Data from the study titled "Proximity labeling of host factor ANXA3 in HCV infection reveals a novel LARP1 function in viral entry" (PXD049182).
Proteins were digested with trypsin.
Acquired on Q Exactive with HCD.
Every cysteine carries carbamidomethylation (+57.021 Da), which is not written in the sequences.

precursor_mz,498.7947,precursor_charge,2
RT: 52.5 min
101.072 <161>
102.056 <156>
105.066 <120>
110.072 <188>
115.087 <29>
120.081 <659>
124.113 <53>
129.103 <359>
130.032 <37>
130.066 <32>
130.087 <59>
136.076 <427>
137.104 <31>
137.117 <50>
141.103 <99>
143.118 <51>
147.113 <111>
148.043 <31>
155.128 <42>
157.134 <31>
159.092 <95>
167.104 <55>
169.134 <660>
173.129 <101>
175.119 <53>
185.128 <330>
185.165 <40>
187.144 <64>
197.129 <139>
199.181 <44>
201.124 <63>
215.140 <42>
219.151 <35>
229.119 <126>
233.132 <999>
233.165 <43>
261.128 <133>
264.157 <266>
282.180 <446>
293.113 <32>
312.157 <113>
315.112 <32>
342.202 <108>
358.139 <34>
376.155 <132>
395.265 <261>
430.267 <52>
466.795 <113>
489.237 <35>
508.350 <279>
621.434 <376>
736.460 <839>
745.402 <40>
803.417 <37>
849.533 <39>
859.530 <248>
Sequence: M(ox)IDLIIPR(+10)
Estimated confidence: very high
Modifications: oxidation on M1 and a heavy SILAC label on R8
Molecular formula: C38[13C]6H79N7[15N]4O12S
Calculated mass: 995.5713 Da
Bond coverage: 6 of 7
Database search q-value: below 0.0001
Order not fixed by the main ion series: M1-I2
Peaks accounted for: {"185.13": "y1", "197.13": "b2-CH4SO", "201.12": "internal-ID-CO", "229.12": "internal-ID", "233.13": "a2", "261.13": "b2", "282.18": "y2", "312.16": "b3-CH4SO", "342.20": "internal-IDL", "376.16": "b3", "395.27": "y3", "466.80": "precursor-CH4SO^2+", "489.24": "b4", "508.35": "y4", "621.43": "y5", "736.46": "y6"}